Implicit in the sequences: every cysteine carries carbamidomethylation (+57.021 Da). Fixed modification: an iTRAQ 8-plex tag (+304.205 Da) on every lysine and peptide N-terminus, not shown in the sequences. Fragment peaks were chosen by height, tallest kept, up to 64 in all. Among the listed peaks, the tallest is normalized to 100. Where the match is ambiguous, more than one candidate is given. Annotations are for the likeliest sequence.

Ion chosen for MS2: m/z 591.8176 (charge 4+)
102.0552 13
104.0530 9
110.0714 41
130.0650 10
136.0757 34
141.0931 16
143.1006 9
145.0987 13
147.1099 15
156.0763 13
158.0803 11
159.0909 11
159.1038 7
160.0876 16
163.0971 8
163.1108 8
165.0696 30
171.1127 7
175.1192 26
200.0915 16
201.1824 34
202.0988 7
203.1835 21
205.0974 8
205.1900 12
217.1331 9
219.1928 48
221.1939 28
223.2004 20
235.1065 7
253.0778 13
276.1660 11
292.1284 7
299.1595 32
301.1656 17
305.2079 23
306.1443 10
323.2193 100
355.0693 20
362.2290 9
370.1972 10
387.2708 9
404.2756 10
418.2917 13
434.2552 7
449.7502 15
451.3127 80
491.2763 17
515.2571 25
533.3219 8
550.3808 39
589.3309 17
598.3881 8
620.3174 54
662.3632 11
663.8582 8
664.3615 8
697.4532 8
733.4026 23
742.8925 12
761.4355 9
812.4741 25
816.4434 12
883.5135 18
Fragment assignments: 175.1192 is y1, 515.2571 is y4, 663.8582 is y8^2+, 742.8925 is y10^2+, 362.2290 is b1, 491.2763 is b2, 620.3174 is b3, 733.4026 is b4, 102.0552 is imm(E), 104.0530 is imm(M), 664.3615 is y8^2+ 13C
Likeliest peptide: GEEIFGTFTMKPNER [firm, 99%]
Modifications: only the fixed ones
Elemental formula: C91[13C]14H166N26[15N]2O31S
Mass error: +0.3 ppm
Cleavages seen: 8 of 14
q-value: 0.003
Protein match: type I protein arginine methyltransferase (C7M84_000925, A0A423TV72)
Species: Penaeus vannamei
Neutral mass: 2363.241 Da
Termini: one end was not made by the enzyme
Stretches of unproven order: G6-T7, F8-K11, P12-E14

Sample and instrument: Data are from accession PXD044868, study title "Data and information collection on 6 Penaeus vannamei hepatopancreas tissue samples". The sample was taken from Penaeus vannamei. Sample details: material: hepatopancreas; treatment: white spot syndrome virus infection; time: 12 h post infection. enzyme=trypsin. Acquisition was done on Q Exactive HF.